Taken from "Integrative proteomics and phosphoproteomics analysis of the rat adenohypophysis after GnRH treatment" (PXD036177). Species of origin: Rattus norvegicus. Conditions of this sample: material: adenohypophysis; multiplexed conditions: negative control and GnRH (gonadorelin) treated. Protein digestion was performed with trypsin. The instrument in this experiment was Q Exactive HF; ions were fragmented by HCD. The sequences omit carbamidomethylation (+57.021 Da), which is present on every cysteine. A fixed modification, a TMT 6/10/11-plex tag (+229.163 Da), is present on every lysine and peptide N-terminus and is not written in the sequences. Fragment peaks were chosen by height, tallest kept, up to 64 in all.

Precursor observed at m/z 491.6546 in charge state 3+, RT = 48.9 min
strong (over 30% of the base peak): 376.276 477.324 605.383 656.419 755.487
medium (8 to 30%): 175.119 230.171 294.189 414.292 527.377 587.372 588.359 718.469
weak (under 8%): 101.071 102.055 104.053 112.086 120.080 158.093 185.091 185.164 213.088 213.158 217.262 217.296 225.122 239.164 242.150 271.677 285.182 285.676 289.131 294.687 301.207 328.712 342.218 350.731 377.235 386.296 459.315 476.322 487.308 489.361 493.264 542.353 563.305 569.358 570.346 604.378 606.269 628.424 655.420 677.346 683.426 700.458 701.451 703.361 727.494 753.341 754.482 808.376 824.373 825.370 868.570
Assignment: AILEVLQTK (confidence 0.99)
Mods: only the fixed ones
Calculated monoisotopic mass: 1471.9380 Da
Share of listed intensity explained: 80%
Bond coverage: 8 of 8
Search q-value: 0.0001
Protein match: Triokinase/FMN cyclase (Tkfc, Q4KLZ6)
Residues: 568-576
Observed mass: 1471.942 Da
Matched peaks: Imm-Q (101.071) | Imm-E (102.055) | internal-VL-CO (185.164) | internal-VL (213.158) | whole tag (230.171) | y2++ (239.164) | internal-LQ (242.150) | y3-H2O++ (294.189) | b1 (301.207) | y4-H2O++ (350.731) | y1 (376.276) | a2 (386.296) | b2 (414.292) | y2-H2O (459.315) | y2 (477.324) | b3 (527.377) | y3-H2O (587.372) | y3-NH3 (588.359) | y3 (605.383) | a4 (628.424) | b4 (656.419) | y4-H2O (700.458) | y4 (718.469) | a5 (727.494) | b5 (755.487) | b6 (868.570)